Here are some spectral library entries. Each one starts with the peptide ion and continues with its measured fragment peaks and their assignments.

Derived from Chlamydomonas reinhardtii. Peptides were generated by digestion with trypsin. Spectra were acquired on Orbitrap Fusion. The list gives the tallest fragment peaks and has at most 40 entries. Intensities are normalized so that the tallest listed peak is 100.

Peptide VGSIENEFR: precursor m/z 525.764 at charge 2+
129.1021	17	a2
136.0756	24	?
173.1283	25	SI-CO internal
173.4856	24	?
175.1188	16	y1
186.1236	14	?
200.1393	14	?
201.1229	12	SI internal
240.1334	14	?
244.1289	21	b3
294.9129	12	?
304.4995	14	?
311.2078	13	?
322.1861	25	y2
329.2169	16	?
336.1538	12	?
482.1490	12	?
504.0696	13	?
565.2731	52	y4
598.0795	14	?
667.4753	13	?
670.7901	14	?
676.3039	13	y5-H2O
676.8943	13	?
694.3152	100	y5
748.1627	12	?
792.9892	15	?
798.8317	12	?
805.3019	19	?
807.3993	19	y6
807.4646	14	?
810.8734	12	?
822.3993	13	?
856.1411	12	?
894.4310	38	y7
917.5938	12	?
933.4440	14	y8-H2O
951.4525	92	y8
965.7355	12	?
998.9910	13	?
Probability: 0.99

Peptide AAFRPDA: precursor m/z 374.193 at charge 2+
115.0867	46	a2
120.0807	22	immonium F
143.0814	14	b2
185.1648	7	?
213.0870	10	?
236.4678	7	?
240.6869	9	?
265.0043	7	?
279.7884	8	?
286.0084	34	?
287.0064	17	?
287.1498	29	?
288.0065	21	?
302.1345	25	y3
304.1768	14	?
309.2498	8	?
335.1655	8	?
340.5866	10	?
351.9169	7	?
356.0695	100	?
358.0656	40	?
359.6533	8	?
369.8629	7	?
458.2358	21	y4
516.2560	17	FRPD internal
525.3071	7	?
527.5967	8	?
534.2665	17	?
536.2749	9	?
566.1833	8	?
572.5652	8	?
587.2930	12	y5-H2O
605.3043	85	y5
616.9964	9	?
629.2982	8	?
635.3432	8	?
676.3416	31	y6
681.1286	7	?
712.7529	8	?
725.2867	7	?
Probability: 0.98

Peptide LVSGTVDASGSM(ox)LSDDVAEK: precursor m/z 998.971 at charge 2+
185.1642	95	a2
213.1589	35	b2
228.0966	20	SGT-H2O internal
246.1065	20	SGT internal
327.1667	29	?
347.1896	21	y3
442.1881	24	?
446.2589	26	y4
458.2639	31	b5
561.2858	39	y5
763.3499	32	y7
876.4276	33	y8
1103.5157	36	b12-H2O
1167.5190	45	y11
1190.5455	36	y12-CH4SO
1254.5519	100	y12
1325.5701	35	y13
1376.6324	25	?
1440.6183	97	y14
1475.7048	26	?
1539.7069	26	y15
1784.8126	27	y18
Probability: 0.99